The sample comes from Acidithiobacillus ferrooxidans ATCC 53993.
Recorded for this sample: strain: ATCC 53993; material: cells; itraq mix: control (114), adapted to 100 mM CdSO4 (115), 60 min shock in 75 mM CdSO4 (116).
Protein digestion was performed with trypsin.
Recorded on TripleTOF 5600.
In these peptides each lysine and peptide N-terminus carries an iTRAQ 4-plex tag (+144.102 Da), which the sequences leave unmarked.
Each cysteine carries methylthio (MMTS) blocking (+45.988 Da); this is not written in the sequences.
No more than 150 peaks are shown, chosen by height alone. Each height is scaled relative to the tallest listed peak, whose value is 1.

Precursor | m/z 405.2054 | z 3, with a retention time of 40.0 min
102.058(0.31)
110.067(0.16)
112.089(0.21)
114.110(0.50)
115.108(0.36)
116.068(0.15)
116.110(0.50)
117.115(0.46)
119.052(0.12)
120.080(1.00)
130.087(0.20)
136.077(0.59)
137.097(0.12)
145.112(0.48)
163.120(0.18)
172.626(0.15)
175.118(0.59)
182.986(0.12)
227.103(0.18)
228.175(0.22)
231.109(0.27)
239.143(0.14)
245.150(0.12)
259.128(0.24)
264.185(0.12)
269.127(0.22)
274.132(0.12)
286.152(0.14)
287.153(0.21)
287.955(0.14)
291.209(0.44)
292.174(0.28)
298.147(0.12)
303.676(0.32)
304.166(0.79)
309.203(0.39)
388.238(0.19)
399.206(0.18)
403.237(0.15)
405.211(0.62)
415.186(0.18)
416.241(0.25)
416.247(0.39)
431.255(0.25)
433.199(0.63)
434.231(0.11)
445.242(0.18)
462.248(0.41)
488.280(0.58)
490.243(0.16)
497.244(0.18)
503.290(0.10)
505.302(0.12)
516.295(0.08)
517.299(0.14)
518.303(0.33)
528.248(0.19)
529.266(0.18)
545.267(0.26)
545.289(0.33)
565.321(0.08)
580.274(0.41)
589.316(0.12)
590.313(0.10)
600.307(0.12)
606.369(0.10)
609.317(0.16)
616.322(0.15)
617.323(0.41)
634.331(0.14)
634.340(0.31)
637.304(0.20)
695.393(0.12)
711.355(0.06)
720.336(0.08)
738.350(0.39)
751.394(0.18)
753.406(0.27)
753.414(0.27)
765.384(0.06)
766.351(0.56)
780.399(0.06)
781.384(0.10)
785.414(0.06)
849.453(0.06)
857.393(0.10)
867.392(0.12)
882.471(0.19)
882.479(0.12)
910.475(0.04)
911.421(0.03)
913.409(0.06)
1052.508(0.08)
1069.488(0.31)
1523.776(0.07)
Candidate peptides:
  FRGEFEER (0.99)
Modified residues: only the fixed ones | Formula: C51[13C]3H80N15[15N]O16 | Theoretical neutral mass: 1212.6009 Da | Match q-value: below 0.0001 | From protein: Chaperone protein ClpB (clpB, A0A2W1KKW6) | Position in protein: 251-258 | Measured neutral mass: 1212.594 Da | Stretches of unproven order: none
Fragment matches:
y1 +R: 175.118
y2 +E: 304.166
y3 +E: 433.199
y4 +F: 580.274
y6 +GE: 766.351
b1 +F: 292.174
b3 +RG: 505.302
b4 +E: 634.340
y2-18: 286.152
y3-18: 415.186
b2-17: 431.255
b3-17: 488.280
b4-18: 616.322
b4-17: 617.323
a1: 264.185
prec-18^3: 399.206
int(RGEF): 490.243
imm. F: 120.080
tag reporter: 114.110
tag reporter: 115.108
tag reporter: 116.110
tag reporter: 117.115